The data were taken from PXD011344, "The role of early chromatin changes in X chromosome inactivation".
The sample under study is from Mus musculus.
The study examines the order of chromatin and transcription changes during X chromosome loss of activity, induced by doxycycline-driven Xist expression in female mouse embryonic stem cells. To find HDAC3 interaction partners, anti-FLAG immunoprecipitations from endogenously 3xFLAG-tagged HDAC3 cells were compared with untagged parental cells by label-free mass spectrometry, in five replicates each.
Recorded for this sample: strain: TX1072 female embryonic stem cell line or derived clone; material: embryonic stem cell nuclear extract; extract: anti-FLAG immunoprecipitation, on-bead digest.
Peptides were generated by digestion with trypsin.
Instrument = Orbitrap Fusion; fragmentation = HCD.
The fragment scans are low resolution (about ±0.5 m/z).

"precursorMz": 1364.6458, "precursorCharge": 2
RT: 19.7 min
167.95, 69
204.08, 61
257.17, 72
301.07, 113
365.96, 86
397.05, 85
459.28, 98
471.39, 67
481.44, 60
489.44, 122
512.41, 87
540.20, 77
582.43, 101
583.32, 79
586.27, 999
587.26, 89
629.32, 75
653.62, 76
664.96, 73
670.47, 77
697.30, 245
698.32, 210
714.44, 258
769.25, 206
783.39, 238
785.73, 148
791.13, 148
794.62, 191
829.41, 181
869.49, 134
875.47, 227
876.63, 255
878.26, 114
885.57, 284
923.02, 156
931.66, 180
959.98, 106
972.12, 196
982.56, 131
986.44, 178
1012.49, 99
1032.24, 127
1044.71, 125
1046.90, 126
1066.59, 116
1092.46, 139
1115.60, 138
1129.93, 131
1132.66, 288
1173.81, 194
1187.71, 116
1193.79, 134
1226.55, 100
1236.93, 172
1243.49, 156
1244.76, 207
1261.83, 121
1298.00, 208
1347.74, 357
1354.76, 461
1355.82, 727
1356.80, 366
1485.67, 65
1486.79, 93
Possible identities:
1) NAASQQDAVTEGAMPAATGKDQPPSTGK, 0.90
Formula: C111H182N34O44S | Mass error: +0.0 ppm | Intensity explained: 44% | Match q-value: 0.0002 | Protein: Myb-binding protein 1A (Mybbp1a, Q7TPV4) | Residues: 1195-1222 | Measured neutral mass: 2727.277 Da | Order not fixed by the main ion series: N1-A3, S4-A8, E11-A13, P15-K20, P24-T26, G27-K28
Peaks accounted for: 204.08 [y2] | 489.44 [y5] | 586.27 [y6] | 714.44 [y7] | 829.41 [y8] | 1354.76 [y14] | 1485.67 [y15] | 972.12 [y20^2] | 1236.93 [y25^2] | 257.17 [b3] | 885.57 [b9] | 986.44 [b10] | 1243.49 [b13] | 471.39 [y5-H2O] | 167.95 [b2-H2O] | 582.43 [b6-H2O] | 769.25 [b8-NH3] | 1226.55 [b13-NH3] | 697.30 [b7-H2O or y7-NH3] | 1115.60 [y11 or b11] | 1355.82 [precursor-H2O^2] | 587.26 [y6 13C]